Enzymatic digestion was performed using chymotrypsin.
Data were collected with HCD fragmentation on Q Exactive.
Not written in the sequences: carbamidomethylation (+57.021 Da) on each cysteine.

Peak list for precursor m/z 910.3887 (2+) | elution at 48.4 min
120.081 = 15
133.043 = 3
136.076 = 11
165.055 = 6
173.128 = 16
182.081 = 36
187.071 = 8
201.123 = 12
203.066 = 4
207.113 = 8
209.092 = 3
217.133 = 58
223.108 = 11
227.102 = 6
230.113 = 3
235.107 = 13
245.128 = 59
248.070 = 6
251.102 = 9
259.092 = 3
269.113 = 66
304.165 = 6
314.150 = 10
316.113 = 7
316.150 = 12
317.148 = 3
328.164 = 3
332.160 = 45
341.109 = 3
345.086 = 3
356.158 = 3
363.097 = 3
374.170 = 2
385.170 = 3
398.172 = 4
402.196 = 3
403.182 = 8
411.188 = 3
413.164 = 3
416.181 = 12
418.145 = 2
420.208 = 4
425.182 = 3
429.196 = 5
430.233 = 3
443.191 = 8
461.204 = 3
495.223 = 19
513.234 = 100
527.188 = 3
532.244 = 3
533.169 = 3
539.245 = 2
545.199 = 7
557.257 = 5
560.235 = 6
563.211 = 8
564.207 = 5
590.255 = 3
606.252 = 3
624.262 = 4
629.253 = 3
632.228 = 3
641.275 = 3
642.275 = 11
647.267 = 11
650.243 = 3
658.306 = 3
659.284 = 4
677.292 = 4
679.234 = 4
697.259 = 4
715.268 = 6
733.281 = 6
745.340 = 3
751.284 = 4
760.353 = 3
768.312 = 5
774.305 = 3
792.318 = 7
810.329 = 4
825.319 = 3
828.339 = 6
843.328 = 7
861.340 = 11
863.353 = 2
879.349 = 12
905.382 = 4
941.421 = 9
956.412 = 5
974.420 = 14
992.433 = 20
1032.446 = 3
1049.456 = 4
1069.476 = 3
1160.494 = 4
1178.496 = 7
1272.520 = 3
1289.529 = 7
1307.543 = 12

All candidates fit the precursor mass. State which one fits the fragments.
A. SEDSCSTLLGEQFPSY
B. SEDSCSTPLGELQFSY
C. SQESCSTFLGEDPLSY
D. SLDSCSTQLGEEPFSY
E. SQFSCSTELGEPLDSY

SLDSCSTQLGEEPFSY (D). Matched ions (b and y): 4 for A, 3 for B, 3 for C, 19 for D and 3 for E.

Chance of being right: 99%
Peaks accounted for:
  182.081 y1
  269.113 y2
  416.181 y3
  513.234 y4
  642.275 y5
  828.339 y7
  941.421 y8
  1069.476 y9
  201.123 b2
  316.150 b3
  403.182 b4
  563.211 b5
  650.243 b6
  751.284 b7
  879.349 b8
  992.433 b9
  1049.456 b10
  1178.496 b11
  1307.543 b12
  251.102 y2-H2O
  398.172 y3-H2O
  495.223 y4-H2O
  624.262 y5-H2O
  810.329 y7-H2O
  385.170 b4-H2O
  545.199 b5-H2O
  632.228 b6-H2O
  733.281 b7-H2O
  861.340 b8-H2O
  974.420 b9-H2O
  1160.494 b11-H2O
  1289.529 b12-H2O
  173.128 a2
  187.071 int(GE)
  203.066 int(DS)
  207.113 int(FS-CO)
  209.092 int(EP-H2O)
  217.133 int(PF-CO)
  227.102 int(EP)
  230.113 int(TQ)
  235.107 int(FS)
  245.128 int(PF)
  248.070 int(SC)
  259.092 int(EE)
  314.150 int(PFS-H2O)
  316.113 int(GEE)
  332.160 int(PFS)
  345.086 int(DSC-H2O)
  356.158 int(EPF-H2O)
  363.097 int(DSC)
  374.170 int(EPF)
  413.164 int(GEEP)
  429.196 int(LGEE)
  461.204 int(EPFS)
  120.081 imm F
  133.043 imm C(cam)
  136.076 imm Y